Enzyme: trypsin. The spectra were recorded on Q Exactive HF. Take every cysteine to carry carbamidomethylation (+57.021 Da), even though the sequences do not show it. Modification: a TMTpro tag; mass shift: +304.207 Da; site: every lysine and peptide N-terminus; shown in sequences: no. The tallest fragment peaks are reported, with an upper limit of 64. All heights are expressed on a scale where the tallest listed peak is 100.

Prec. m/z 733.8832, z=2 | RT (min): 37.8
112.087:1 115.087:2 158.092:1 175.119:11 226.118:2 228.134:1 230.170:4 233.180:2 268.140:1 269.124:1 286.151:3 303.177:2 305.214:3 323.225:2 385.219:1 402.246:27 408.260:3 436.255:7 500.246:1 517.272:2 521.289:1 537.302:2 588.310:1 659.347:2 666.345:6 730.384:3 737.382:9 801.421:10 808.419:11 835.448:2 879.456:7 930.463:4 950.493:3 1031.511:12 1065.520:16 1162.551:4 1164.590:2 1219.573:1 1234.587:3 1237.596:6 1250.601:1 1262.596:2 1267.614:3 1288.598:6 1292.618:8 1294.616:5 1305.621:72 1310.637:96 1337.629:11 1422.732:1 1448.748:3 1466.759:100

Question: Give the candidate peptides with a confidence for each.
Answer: MTEAAAADVQR, 0.99

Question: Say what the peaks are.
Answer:
mz,ion
175.12,y_1
303.18,y_2
402.25,y_3
517.27,y_4
588.31,y_5
659.35,y_6
730.38,y_7
801.42,y_8
930.46,y_9
1031.51,y_10
436.26,b_1
537.30,b_2
666.35,b_3
737.38,b_4
808.42,b_5
879.46,b_6
950.49,b_7
1065.52,b_8
1164.59,b_9
158.09,y_1-NH3
286.15,y_2-NH3
385.22,y_3-NH3
500.25,y_4-NH3
408.26,a_1
1466.76,parent
112.09,imm(R-NH3)
305.21,whole tag

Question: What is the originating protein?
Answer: Cytosolic non-specific dipeptidase (Cndp2, Q6Q0N1), residues 44 to 54.

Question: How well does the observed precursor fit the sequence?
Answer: Compared with the calculated m/z (733.8833), the error amounts to -0.1 ppm.

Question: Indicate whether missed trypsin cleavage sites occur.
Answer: Count: 0.

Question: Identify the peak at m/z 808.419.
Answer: The peak at m/z 808.419 is b_5: the first 5 residues (MTEAA), charge 1+.